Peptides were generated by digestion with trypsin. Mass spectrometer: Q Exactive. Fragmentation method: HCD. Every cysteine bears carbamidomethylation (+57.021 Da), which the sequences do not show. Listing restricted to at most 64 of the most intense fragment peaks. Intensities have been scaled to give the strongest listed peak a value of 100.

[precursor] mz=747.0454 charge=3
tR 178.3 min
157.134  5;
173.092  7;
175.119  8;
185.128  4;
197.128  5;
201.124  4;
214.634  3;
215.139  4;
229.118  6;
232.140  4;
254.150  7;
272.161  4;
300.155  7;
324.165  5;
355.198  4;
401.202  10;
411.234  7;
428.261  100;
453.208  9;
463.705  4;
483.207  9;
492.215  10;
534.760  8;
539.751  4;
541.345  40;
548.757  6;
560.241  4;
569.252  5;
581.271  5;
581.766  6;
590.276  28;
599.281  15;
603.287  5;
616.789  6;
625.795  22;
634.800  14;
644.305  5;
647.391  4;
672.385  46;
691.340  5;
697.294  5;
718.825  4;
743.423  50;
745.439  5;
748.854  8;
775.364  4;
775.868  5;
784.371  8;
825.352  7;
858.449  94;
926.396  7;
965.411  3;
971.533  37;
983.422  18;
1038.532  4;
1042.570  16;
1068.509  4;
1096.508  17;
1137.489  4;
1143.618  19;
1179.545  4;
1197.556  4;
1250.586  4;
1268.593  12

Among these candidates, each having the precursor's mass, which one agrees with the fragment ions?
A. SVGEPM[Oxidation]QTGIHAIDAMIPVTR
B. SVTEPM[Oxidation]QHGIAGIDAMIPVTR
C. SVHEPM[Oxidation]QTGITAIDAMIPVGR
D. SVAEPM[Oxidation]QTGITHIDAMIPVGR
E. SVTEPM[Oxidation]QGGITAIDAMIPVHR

C, that is, SVHEPM[Oxidation]QTGITAIDAMIPVGR. Matching b and y ions: 1 for A, 8 for B, 28 for C, 14 for D and 1 for E.

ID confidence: 0.99
Peak identities: int. AI-CO = 157.134, int. TA = 173.092, y1 = 175.119, int. AI = 185.128, int. PV = 197.128, int. ID-CO = 201.124, y4(2+) = 214.634, int. IT = 215.139, int. ID = 229.118, y2 = 232.140, int. PVG = 254.150, int. TGI = 272.161, int. AID = 300.155, b3 = 324.165, int. TAID = 401.202, y4-NH3 = 411.234, y4 = 428.261, b4 = 453.208, b8(2+) = 463.705, b9-H2O(2+) = 483.207, b9(2+) = 492.215, b10-H2O(2+) = 539.751, y5 = 541.345, b10(2+) = 548.757, b11-H2O(2+) = 590.276, b11(2+) = 599.281, b12-H2O(2+) = 625.795, b12(2+) = 634.800, int. PM[Oxidation]QTGI = 644.305, y6 = 672.385, b13(2+) = 691.340, b6 = 697.294, y7 = 743.423, b14(2+) = 748.854, b15-H2O(2+) = 775.364, b15-H2O(2+) M+1 = 775.868, b15(2+) = 784.371, b7 = 825.352, y8 = 858.449, b8 = 926.396, b9-H2O = 965.411, y9 = 971.533, b9 = 983.422, y10 = 1042.570, a10 = 1068.509, b10 = 1096.508, y11 = 1143.618, b11-H2O = 1179.545, b11 = 1197.556, b12-H2O = 1250.586, b12 = 1268.593